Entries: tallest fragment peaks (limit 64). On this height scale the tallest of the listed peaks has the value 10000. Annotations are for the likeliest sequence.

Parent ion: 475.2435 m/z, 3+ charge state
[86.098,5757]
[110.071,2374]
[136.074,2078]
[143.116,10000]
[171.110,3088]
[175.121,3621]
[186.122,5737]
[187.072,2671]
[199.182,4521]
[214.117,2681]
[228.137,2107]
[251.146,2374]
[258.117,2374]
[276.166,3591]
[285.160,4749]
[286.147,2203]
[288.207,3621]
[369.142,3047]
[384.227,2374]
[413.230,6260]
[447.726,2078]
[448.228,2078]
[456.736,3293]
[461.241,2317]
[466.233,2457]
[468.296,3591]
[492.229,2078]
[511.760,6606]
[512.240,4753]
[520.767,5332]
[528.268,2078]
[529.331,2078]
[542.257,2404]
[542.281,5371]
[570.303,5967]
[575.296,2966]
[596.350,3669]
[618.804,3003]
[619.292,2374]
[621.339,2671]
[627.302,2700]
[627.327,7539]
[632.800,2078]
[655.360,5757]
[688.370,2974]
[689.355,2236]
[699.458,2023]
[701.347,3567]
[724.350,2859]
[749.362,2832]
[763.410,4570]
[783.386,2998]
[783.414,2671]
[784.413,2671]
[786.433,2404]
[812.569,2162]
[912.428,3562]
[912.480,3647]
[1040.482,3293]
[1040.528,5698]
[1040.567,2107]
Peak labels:
  86.098 immonium L/I
  110.071 immonium H
  143.116 a2
  171.110 b2
  175.121 y1
  228.137 int LN
  276.166 y2
  285.160 b3
  384.227 b4
  413.230 y3
  447.726 y7-H2O++
  448.228 y7-NH3++
  456.736 y7++
  511.760 y8-H2O++
  520.767 y8++
  542.281 y4
  570.303 y9++
  618.804 y10-NH3++
  627.327 y10++
  655.360 y5
  783.414 y6
  784.413 y6 13C
  912.480 y7
  1040.528 y8
Interpretation: GLNVQEQLEHTR (prob. 99%)
Modifications: none; Molecular formula: C59H98N20O21; Precursor error: -9.0 ppm; Bond coverage: 10 of 11; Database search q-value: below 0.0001; Protein match: Chromodomain-helicase-DNA-binding protein 2 (CHD2, O14647); Residues: 1492-1503; Species: Homo sapiens; Observed mass: 1422.709 Da

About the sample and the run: The sample under study is from Homo sapiens. Experimental condition: material: induced pluripotent stem cells; strain: 32R1-P32. Proteins were proteolysed with trypsin. Instrument used: TripleTOF 5600.